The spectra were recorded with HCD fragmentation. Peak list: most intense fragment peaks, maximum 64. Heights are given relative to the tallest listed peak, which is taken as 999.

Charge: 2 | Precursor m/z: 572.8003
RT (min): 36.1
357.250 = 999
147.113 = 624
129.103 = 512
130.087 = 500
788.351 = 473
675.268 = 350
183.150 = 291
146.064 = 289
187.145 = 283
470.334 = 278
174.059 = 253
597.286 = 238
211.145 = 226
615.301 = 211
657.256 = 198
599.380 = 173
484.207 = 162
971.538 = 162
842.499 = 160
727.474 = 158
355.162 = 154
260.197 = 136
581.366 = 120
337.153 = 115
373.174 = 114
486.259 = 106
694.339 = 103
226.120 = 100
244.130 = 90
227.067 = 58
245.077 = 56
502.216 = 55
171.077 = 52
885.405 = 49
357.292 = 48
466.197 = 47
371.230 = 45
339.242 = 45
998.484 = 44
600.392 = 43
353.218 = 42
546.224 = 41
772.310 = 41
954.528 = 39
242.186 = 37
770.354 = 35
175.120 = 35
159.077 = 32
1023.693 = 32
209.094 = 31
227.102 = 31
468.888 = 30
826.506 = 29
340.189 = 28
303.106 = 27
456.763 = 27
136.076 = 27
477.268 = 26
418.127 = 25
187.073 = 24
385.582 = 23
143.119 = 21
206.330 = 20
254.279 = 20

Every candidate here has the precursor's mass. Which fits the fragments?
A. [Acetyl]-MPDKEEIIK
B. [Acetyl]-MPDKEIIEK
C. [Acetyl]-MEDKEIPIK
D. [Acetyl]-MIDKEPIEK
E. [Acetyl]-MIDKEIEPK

C fits best. b and y ions matched in the spectrum: 7 for A, 4 for B, 15 for C, 4 for D and 4 for E.

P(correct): 0.99
Fragment annotation:
  147.113 y1
  260.197 y2
  357.250 y3
  470.334 y4
  599.380 y5
  727.474 y6
  842.499 y7
  971.538 y8
  174.059 b1
  418.127 b3
  546.224 b4
  675.268 b5
  788.351 b6
  885.405 b7
  998.484 b8
  129.103 y1-H2O
  130.087 y1-NH3
  242.186 y2-H2O
  339.242 y3-H2O
  581.366 y5-H2O
  477.268 y8-H2O++
  657.256 b5-H2O
  146.064 a1
  183.150 IP-CO internal
  211.145 IP internal
  227.067 ED-H2O internal
  244.130 DK internal
  245.077 ED internal
  340.189 EIP internal
  353.218 KEI-H2O internal
  355.162 EDK-H2O internal
  371.230 KEI internal
  373.174 EDK internal
  486.259 DKEI internal
  502.216 EDKE internal